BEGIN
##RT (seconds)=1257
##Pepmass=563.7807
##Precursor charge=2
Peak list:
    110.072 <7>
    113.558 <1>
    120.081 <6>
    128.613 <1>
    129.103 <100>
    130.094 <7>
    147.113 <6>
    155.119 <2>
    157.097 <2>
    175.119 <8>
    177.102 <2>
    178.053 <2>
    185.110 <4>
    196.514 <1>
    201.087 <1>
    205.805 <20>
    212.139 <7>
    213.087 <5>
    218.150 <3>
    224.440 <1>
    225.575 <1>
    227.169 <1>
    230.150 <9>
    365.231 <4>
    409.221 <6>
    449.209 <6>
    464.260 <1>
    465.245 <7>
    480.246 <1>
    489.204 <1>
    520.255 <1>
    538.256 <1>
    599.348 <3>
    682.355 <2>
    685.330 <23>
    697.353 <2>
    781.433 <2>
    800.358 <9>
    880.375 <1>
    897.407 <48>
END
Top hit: TKPDFEAYR [high]
Theoretical neutral mass: 1125.5455 Da | Error: +1.2 ppm | Cleavages seen: 6 of 8 | Taxon: Pyrococcus furiosus | Measured neutral mass: 1125.547 Da | Residues whose order the peaks leave open: T1-K2, A7-Y8
Fragment matches: {"y1": 175.119, "y3": 409.221, "y4": 538.256, "y5": 685.330, "y6": 800.358, "y7": 897.407, "y7++": 449.209, "b2": 230.150, "y4-H2O": 520.255, "y7-NH3": 880.375, "b2-H2O": 212.139, "immonium F": 120.081}

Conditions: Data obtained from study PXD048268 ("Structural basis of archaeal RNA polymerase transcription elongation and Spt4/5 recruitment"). The specimen is from Pyrococcus furiosus. Recorded for this sample: strain: HisOnly; material: His-tag affinity eluate from cell lysate; genotype: plasmid expressing 6xHis-tag only; treatment: pulldown bait: His-tag only (control); time: 12 hours growth; medium: half-strength SME with yeast extract, peptone, pyruvate; setting: 95 °C, anaerobic. Proteins were subjected to digestion with trypsin. Instrument | Q Exactive HF.